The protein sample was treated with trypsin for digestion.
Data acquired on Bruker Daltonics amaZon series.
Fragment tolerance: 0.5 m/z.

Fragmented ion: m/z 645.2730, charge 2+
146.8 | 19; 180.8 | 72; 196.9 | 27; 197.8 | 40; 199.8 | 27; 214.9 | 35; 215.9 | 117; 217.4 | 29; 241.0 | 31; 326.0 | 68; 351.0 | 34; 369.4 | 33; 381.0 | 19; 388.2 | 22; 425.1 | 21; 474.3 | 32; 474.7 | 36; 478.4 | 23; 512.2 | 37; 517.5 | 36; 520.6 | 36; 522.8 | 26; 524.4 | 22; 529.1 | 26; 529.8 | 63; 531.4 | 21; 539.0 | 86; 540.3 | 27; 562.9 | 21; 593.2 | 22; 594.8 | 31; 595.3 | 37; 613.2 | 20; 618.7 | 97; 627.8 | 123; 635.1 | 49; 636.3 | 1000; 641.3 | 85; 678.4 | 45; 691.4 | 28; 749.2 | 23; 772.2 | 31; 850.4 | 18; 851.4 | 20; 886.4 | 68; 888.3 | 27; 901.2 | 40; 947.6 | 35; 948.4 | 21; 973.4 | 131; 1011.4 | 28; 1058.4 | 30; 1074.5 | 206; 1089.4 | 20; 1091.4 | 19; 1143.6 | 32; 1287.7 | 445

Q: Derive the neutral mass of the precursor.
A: A neutral mass of 1288.531 Da follows from (m/z − 1.00728) × 2.

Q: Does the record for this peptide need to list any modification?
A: No, none to report.

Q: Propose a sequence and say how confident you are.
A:
1. SQTSNMTDYDK	0.99

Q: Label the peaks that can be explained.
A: parent-18^2 636.3; y9 1074.5; y8 973.4; y5 641.3; y7 886.4; b10 1143.6; b9-17 1011.4; y4 540.3; y3 425.1

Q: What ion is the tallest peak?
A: What appears at m/z 636.3 is parent-18^2, namely the whole peptide after loss of water.

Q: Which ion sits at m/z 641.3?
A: m/z 641.3 is y5: the last 5 residues (TDYDK), charge 1+.

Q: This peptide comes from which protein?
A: AMP-binding enzyme (dnm_063620, A0A975BRD5), residues 2 to 12.

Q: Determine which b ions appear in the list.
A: b10.